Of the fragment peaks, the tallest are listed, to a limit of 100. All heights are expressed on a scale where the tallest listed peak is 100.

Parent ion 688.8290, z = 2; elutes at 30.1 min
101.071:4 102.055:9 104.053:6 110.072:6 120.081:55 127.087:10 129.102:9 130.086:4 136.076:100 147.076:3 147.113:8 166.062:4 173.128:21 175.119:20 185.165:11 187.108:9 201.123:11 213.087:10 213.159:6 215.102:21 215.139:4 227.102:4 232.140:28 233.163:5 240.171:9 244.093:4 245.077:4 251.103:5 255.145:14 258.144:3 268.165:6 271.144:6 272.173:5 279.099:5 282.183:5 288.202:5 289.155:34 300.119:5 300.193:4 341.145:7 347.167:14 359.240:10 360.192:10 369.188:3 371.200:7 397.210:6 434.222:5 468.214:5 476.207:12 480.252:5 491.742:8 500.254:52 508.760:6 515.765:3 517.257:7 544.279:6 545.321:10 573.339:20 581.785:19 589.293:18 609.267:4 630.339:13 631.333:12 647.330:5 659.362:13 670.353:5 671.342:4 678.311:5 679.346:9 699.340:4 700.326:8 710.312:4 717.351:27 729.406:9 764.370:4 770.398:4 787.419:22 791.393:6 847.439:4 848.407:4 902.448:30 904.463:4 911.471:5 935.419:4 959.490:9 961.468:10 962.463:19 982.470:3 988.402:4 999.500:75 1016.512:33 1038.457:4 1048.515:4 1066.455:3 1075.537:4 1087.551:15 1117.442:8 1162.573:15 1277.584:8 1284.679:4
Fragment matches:
175.119	y1
288.202	y2
359.240	y3
545.321	y4
659.362	y5
787.419	y6
902.448	y7
999.500	y8
500.254	y8(2+)
1162.573	y9
581.785	y9(2+)
1277.584	y10
215.102	b2
770.398	y6-17
982.470	y8-17
491.742	y8-17(2+)
187.108	a2
341.145	int PDQ
101.071	imm(Q)
136.076	imm(Y)
Suggested sequence: VDYPDQNWAIR, fairly confident
Molecular formula: C62H89N17O19
Theoretical neutral mass: 1375.6521 Da
Mass error: -6.3 ppm
Share of listed intensity explained: 38%
Source protein: Insulin-like growth factor 2 mRNA-binding protein 2 (IGF2BP2, Q9Y6M1)
Species: Homo sapiens
Order taken from the database: none

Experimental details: Biological source: Homo sapiens. Fragmentation | HCD.